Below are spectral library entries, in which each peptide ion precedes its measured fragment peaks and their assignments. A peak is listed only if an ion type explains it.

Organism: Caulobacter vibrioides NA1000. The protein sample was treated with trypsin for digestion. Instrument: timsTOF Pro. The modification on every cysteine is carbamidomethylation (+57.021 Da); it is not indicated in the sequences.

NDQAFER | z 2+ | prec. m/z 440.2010
286.148 79 y2-H2O
287.135 198 y2-NH3
304.160 237 y2
340.121 63 b3-H2O
341.112 76 b3-NH3
358.136 91 b3
433.224 68 y3-H2O
434.204 53 y3-NH3
451.229 678 y3
504.257 43 y4-H2O
522.268 999 y4
633.303 224 y5-NH3
650.323 656 y5
748.332 45 y6-NH3
765.354 287 y6
P(correct): 99%

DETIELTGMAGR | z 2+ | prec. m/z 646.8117
217.081 72 a2
243.132 45 int IE
245.076 120 b2
303.178 75 y3
318.128 25 a3
328.113 349 b3-H2O
344.179 40 y7-H2O++
346.125 355 b3
431.213 42 a4
434.217 102 y4
441.198 233 b4-H2O
457.262 21 int TIEL
459.210 89 b4
465.248 16 y9-H2O++
474.207 19 y5-NH3
491.238 406 y5
570.238 99 b5-H2O
574.271 19 y6-H2O
588.253 139 b5
592.286 831 y6
637.803 34 prec-H2O++
683.324 53 b6-H2O
701.337 63 b6
705.371 634 y7
774.383 16 a7
784.372 21 b7-H2O
802.383 19 b7
816.399 108 y8-H2O
834.413 999 y8
841.400 15 b8-H2O
947.495 140 y9
1030.536 60 y10-H2O
1048.542 136 y10
P(correct): 99%